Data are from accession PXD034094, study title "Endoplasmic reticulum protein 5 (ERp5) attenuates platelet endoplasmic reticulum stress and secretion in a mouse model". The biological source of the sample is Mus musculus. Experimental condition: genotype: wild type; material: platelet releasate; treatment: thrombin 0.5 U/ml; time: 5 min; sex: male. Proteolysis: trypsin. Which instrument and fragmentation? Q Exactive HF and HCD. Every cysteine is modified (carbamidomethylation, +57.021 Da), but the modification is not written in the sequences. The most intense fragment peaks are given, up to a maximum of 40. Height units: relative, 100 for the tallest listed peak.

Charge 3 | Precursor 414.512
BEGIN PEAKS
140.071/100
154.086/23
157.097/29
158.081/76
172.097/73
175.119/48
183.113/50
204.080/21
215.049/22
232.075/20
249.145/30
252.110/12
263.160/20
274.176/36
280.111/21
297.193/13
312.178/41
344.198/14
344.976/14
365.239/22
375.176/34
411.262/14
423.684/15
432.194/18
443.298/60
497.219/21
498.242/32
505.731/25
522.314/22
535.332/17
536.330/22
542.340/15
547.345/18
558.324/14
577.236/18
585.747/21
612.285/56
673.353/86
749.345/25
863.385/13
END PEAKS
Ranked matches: {"ACFNHNGEHR": "firm"}
Modifications: only the fixed ones
Formula: C50H72N20O16S
Taxon: Mus musculus
Precursor neutral mass: 1240.514 Da
Assigned peaks:
y1 175.119
a2 204.080
b2 232.075
y2 312.178
y6++ 375.176
y7-NH3++ 423.684
y7++ 432.194
y8-NH3++ 497.219
y4 498.242
y8++ 505.731
y9-NH3++ 577.236
y9++ 585.747
y5 612.285
y6 749.345
y7 863.385